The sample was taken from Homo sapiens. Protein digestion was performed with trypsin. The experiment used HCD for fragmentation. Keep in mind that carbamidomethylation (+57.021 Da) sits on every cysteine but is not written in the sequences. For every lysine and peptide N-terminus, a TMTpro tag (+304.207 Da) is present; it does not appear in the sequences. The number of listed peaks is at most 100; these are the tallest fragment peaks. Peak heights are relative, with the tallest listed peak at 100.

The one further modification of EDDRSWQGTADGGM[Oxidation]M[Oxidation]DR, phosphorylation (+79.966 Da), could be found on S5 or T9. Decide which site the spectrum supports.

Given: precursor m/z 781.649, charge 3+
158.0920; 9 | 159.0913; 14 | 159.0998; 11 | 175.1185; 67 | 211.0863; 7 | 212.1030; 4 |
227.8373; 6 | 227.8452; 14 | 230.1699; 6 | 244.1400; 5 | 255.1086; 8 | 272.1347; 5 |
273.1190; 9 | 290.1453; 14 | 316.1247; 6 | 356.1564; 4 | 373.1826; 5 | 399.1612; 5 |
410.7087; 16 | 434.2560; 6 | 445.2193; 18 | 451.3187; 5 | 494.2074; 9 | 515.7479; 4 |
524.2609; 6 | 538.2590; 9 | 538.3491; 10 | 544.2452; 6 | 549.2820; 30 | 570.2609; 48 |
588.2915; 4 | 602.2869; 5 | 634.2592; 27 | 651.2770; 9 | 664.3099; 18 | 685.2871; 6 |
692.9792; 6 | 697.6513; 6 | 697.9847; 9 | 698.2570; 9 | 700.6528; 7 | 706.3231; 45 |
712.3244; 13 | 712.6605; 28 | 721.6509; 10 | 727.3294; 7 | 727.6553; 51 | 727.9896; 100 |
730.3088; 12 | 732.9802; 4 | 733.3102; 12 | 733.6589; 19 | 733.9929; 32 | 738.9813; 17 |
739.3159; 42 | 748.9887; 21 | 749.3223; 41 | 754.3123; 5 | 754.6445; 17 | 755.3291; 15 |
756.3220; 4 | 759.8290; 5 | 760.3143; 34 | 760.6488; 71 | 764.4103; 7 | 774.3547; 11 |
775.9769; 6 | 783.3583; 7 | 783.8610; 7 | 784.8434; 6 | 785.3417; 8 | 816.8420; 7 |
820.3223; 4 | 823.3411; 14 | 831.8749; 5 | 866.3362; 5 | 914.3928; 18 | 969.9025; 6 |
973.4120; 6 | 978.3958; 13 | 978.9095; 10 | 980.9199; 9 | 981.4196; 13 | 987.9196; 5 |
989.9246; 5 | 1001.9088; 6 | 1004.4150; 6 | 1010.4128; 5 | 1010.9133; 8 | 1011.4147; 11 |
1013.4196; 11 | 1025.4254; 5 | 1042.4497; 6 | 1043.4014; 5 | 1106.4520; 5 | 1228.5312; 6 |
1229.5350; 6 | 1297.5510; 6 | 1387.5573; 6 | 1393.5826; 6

The observation of b5²⁺ at 494.2074 and b7²⁺ at 651.2770 is consistent with S5 and inconsistent with T9. The modified site is S5, giving EDDRS[Phospho]WQGTADGGM[Oxidation]M[Oxidation]DR.

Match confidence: high, 99%
Ion assignments:
760.6488,parent-CH4SO³⁺ isotope
175.1185,y1
749.3223,parent-H3PO4³⁺ isotope
760.3143,parent-CH4SO³⁺
549.2820,b2
634.2592,y6-CH4SO
748.9887,parent-H3PO4³⁺
445.2193,b5-H3PO4²⁺
664.3099,b3
410.7087,b4²⁺
159.0913,imm. W
823.3411,b11²⁺
290.1453,y2
978.3958,y10-CH4SO
730.3088,b9²⁺
774.3547,b11-H3PO4²⁺
698.2570,y6
158.0920,y1-NH3
494.2074,b5²⁺
538.2590,b6-H3PO4²⁺
651.2770,b7²⁺
273.1190,y2-NH3
775.9769,parent-NH3³⁺
434.2560,b1
602.2869,b7-H3PO4²⁺
1106.4520,y11-CH4SO
373.1826,y3-CH4SO
272.1347,y2-H2O
820.3223,y8-CH4SO